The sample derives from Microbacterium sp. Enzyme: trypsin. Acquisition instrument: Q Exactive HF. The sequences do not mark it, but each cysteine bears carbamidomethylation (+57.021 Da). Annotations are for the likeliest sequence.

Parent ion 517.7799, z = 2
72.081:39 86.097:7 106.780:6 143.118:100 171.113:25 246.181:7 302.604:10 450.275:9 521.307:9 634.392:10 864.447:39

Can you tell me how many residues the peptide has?
It has 10 residues.

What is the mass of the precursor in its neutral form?
A neutral mass of 1033.545 Da follows from (m/z − 1.00728) × 2.

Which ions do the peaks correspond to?
246.181 is y2 +VK, 450.275 is y4 +GF, 521.307 is y5 +A, 634.392 is y6 +L, 864.447 is y8 +DD, 171.113 is b2 +AV, 143.118 is a2, 72.081 is imm V, 86.097 is imm L/I

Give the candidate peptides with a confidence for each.
AVDDLAGFVK (99%)

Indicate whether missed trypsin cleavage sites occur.
No missed cleavages.